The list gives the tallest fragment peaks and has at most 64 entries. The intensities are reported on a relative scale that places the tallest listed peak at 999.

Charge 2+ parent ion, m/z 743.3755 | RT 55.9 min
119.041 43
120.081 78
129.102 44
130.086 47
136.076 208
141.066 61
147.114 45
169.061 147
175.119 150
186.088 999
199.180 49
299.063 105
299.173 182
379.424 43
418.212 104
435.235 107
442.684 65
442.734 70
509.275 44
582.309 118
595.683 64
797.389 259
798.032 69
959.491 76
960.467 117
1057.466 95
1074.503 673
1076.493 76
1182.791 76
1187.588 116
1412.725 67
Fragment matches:
y1 +R 175.119
y3 +PY 435.235
y4 +F 582.309
y6 +SQ 797.389
y7 +Y 960.467
y8 +N 1074.503
y9 +I 1187.588
b2 +AN 186.088
b3 +L 299.173
y3-NH3 418.212
y8-NH3 1057.466
b2-NH3 169.061
b5-NH3 509.275
imm(F) 120.081
imm(Y) 136.076
Proposed sequence: ANLINYSQFPYR, 90%
PTMs: none
Molecular formula: C69H100N18O19
Explained intensity: 77%
Backbone bonds with an ion: 8 of 11
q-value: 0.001
Source protein: Small-conductance mechanosensitive channel (HMPREF9195_01208, A0AA87NUJ8)
Position in protein: 171-182
Order not shown by the fragments: A1-N2, S7-Q8, P10-Y11

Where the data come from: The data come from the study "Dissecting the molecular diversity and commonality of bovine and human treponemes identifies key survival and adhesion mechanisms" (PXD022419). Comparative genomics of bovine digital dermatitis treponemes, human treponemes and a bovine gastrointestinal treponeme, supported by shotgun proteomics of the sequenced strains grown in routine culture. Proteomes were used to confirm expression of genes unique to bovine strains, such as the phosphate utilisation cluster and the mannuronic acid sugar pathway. Sample conditions: material: cell pellet. Protease for the digest: trypsin. Data were collected on Q Exactive.